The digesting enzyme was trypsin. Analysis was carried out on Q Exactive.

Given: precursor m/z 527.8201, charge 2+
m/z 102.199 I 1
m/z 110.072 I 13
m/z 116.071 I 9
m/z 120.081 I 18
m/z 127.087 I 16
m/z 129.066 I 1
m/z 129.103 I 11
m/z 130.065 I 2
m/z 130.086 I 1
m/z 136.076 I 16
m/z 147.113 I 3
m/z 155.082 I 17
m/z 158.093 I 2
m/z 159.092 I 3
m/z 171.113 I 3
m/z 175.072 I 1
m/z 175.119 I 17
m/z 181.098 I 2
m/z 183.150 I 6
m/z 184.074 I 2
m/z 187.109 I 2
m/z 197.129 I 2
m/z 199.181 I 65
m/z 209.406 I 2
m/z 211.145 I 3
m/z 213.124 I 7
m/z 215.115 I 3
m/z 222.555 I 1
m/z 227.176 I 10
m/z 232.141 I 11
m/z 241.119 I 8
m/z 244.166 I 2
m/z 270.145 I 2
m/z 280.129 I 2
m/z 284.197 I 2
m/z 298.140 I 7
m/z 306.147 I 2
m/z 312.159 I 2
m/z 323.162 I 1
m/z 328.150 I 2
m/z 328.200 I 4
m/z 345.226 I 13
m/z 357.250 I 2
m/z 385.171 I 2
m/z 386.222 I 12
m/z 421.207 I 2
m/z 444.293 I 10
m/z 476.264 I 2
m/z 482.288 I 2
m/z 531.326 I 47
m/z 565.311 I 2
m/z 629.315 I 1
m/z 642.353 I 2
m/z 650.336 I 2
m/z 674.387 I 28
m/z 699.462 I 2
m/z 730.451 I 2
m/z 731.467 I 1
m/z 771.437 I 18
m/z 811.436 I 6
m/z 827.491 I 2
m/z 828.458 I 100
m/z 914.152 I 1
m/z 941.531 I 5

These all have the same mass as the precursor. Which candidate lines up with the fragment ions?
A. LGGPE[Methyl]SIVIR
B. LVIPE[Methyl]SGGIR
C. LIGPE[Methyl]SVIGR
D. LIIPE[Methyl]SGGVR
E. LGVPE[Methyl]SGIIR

C, LIGPE[Methyl]SVIGR.

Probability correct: 90%
Interpreted peaks: 127.09: int. GP-CO | 155.08: int. GP | 158.09: y1-NH3 | 171.11: int. IG | 175.12: y1 | 187.11: int. SV | 199.18: a2 | 213.12: int. PE[Methyl]-CO | 215.12: y2-NH3 | 227.18: b2 | 232.14: y2 | 241.12: int. PE[Methyl] | 280.13: int. GPE[Methyl]-H2O | 284.20: b3 | 298.14: int. GPE[Methyl] | 328.15: int. PE[Methyl]S | 328.20: y3-NH3 | 345.23: y3 | 385.17: int. GPE[Methyl]S | 386.22: y7(2+) | 444.29: y4 | 531.33: y5 | 674.39: y6 | 771.44: y7 | 811.44: y8-NH3 | 828.46: y8